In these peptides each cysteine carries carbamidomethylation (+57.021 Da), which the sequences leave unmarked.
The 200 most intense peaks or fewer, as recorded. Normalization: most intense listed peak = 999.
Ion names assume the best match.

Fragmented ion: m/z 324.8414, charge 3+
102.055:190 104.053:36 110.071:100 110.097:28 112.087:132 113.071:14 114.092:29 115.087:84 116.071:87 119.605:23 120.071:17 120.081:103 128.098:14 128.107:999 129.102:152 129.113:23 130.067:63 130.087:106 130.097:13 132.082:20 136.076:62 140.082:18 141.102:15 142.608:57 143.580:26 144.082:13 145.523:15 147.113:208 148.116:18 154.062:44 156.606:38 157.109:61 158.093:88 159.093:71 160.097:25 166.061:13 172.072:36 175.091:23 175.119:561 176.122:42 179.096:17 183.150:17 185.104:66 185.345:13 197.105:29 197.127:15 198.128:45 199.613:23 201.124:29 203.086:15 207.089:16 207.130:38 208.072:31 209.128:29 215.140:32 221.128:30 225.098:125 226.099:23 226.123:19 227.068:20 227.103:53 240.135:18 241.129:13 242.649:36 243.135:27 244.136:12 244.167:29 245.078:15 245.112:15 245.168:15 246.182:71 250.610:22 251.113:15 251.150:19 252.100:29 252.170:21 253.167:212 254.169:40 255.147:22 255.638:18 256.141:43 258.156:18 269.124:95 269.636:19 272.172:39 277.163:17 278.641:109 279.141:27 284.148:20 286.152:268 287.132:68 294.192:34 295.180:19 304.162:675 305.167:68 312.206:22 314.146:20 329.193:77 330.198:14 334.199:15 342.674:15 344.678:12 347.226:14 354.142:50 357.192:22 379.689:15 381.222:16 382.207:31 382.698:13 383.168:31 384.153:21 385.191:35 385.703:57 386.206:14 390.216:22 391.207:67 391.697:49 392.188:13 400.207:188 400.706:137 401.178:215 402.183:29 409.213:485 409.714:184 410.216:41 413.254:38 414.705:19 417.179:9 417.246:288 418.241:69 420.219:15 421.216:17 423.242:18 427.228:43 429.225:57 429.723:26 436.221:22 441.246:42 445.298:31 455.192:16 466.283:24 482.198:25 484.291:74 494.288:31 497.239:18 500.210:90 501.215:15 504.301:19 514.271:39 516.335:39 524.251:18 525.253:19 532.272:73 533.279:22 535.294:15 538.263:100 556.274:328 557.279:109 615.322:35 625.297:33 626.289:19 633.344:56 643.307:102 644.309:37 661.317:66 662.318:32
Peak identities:
175.119 y1 +R
304.162 y2 +E
417.246 y3 +L
209.128 y3++
532.272 y4 +D
661.317 y5 +E
409.213 y6++ +R
312.206 b2 +[Acetyl]-LR
156.606 b2++
441.246 b3 +E
221.128 b3++
556.274 b4 +D
278.641 b4++
157.109 y1-H2O
158.093 y1-NH3
286.152 y2-H2O
143.580 y2-H2O++
643.307 y5-H2O
400.207 y6-H2O++
294.192 b2-H2O
295.180 b2-NH3
538.263 b4-H2O
269.636 b4-H2O++
128.107 a1
413.254 a3
215.140 int(LE-CO)
227.068 int(ED-H2O)
243.135 int(LE)
245.078 int(ED)
383.168 int(RED-H2O)
401.178 int(RED)
102.055 Imm-E
112.087 Imm-R-NH3
129.113 Imm-R
176.122 y1 13C
279.141 b4++ 13C
305.167 y2 13C
400.706 y6-H2O++ 13C
402.183 int(RED) 13C
409.714 y6++ 13C
410.216 y6++ 13C2
533.279 y4 13C
557.279 b4 13C
644.309 y5-H2O 13C
662.318 y5 13C
Possible identities:
  [Acetyl]-LREDLER, probable
Chemical formula: C40H69N13O15
Error: -1.3 ppm
Bond coverage: 6 of 6
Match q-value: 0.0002
Stretches of unproven order: none

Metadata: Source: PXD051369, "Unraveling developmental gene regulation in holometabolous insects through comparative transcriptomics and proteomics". Source species: Bombyx mori. Sample conditions: material: whole animal; time: pupa, day 3 post-pupation; stage: pupa. Proteins were cut into peptides with trypsin. Acquisition: HCD on Orbitrap Exploris 480.